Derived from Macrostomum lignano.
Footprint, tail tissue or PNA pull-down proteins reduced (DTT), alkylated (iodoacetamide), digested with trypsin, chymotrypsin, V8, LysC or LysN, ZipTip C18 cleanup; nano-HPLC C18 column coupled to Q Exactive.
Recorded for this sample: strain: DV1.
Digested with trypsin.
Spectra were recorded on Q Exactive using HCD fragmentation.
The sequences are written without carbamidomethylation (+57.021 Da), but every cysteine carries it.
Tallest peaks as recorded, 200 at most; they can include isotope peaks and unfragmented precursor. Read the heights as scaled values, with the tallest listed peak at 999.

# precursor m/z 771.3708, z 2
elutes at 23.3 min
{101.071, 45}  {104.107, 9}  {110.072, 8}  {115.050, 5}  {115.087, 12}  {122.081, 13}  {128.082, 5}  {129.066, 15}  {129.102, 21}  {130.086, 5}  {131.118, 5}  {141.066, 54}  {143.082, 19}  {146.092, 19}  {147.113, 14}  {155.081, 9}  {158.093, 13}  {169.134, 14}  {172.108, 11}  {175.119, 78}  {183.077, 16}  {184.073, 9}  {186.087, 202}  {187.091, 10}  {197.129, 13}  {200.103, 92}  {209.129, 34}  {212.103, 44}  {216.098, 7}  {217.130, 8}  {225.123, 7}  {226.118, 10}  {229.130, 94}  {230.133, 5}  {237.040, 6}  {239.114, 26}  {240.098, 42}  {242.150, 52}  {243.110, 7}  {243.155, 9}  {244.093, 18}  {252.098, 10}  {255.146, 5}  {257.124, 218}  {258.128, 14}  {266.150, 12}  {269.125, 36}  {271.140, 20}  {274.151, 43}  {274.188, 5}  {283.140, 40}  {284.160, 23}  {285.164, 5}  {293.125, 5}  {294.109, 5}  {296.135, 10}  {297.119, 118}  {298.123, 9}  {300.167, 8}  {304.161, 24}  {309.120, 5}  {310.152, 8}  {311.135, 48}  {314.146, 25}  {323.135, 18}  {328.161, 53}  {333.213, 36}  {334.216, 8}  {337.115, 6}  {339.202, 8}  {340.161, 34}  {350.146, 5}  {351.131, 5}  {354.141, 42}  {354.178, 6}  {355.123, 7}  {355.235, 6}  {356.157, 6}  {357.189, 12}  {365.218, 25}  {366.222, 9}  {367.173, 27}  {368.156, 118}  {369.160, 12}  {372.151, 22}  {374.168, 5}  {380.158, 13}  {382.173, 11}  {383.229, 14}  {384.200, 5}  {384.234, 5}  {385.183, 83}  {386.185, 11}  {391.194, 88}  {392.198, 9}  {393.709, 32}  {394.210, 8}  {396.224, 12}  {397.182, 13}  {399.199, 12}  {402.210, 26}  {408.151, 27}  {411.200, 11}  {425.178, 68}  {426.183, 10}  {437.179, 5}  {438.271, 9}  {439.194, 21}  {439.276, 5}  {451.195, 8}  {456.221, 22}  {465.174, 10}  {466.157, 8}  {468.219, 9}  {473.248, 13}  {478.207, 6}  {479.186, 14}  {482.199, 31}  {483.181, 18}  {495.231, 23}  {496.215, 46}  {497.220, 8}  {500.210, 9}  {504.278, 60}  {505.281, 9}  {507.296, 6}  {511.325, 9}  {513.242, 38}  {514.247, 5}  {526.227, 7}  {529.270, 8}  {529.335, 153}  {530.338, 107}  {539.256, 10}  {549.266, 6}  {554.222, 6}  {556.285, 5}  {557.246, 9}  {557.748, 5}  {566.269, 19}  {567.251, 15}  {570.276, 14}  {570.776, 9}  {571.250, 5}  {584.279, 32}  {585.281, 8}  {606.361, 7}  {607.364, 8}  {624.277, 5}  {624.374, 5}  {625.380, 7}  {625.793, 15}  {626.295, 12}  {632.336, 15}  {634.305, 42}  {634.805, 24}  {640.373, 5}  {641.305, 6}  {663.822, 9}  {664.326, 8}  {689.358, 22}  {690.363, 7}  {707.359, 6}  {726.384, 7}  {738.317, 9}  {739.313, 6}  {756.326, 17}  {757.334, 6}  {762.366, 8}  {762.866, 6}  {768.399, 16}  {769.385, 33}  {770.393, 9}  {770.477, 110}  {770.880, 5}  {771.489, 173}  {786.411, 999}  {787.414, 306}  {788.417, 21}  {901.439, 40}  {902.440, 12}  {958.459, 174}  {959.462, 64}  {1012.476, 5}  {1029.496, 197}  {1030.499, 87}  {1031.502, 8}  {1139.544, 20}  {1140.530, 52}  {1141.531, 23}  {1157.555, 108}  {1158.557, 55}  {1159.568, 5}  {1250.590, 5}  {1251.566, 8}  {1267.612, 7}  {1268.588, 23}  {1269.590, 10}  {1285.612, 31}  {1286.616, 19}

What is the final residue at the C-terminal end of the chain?
Arginine (R).

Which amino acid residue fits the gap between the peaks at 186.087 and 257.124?
The peaks are 71.037 apart, matching alanine (A) with residue mass 71.037.

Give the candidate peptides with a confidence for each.
GGAAQQAGDPGQLSER
Certainty: confident, 99%

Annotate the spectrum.
786.41 y7, 787.41 y7 M+1, 257.12 b4, 186.09 b3, 1029.50 y10, 958.46 y9, 368.16 b5-NH3, 1157.56 y11, 229.13 a4, 200.10 int AQ, 391.19 y3, 1030.50 y10 M+1, 385.18 b5, 175.12 y1, 959.46 y9 M+1, 504.28 y4, 1158.56 y11 M+1, 328.16 int AQQ, 242.15 int QL, 1140.53 y11-NH3, 496.22 b6-NH3, 101.07 imm Q, 634.31 y12-H2O++, 283.14 int PGQ, 901.44 y8, 513.24 b6, 769.39 y7-NH3, 584.28 b7, 1285.61 y12, 367.17 b5-H2O, 239.11 b4-H2O, 634.81 y12-H2O++ M+1, 304.16 y2, 1268.59 y12-NH3, 1141.53 y11-NH3 M+1, 495.23 b6-H2O, 372.15 int QAGD, 689.36 y6, 788.42 y7 M+2, 271.14 int AAQ, 1139.54 y11-H2O, 1286.62 y12 M+1, 566.27 b7-H2O, 143.08 int AA, 244.09 int AGD, 756.33 b9, 768.40 y7-H2O, 567.25 b7-NH3, 632.34 y5, 129.07 int GA, 258.13 b4 M+1, 570.28 y11-H2O++, 158.09 a3, 115.09 int AA-CO, 369.16 b5-NH3 M+1, 399.20 int AAQQ, 396.22 int PGQL, 357.19 a5, 902.44 y8 M+1, 172.11 int AQ-CO, 386.19 b5 M+1, 1269.59 y12-NH3 M+1, 187.09 b3 M+1, 155.08 int PG, 505.28 y4 M+1, 243.16 int QL M+1, 770.39 y7-NH3 M+1, 392.20 y3 M+1, 738.32 b9-H2O, 570.78 y11-H2O++ M+1, 762.37 precursor-H2O++, 497.22 b6-NH3 M+1, 585.28 b7 M+1, 1031.50 y10 M+2, 690.36 y6 M+1, 1267.61 y12-H2O, 762.87 precursor-H2O++ M+1, 757.33 b9 M+1, 641.31 b8, 514.25 b6 M+1, 115.05 b2, 1159.57 y11 M+2, 624.28 b8-NH3, 230.13 a4 M+1, 1012.48 y10-NH3, 556.29 a7, 374.17 y3-NH3

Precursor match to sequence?
theoretical_mz=771.3688; error=+2.6 ppm.

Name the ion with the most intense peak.
The identity of the m/z 786.411 peak is y7: the last 7 residues (PGQLSER), charge 1+.

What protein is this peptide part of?
Uncharacterized protein (BOX15_Mlig017562g1, A0A267ENM9), residues 85 to 100; the same sequence is also encoded elsewhere (other genes: 5).

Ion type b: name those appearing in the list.
b2, b3, b4, b5, b6, b7, b8 and b9.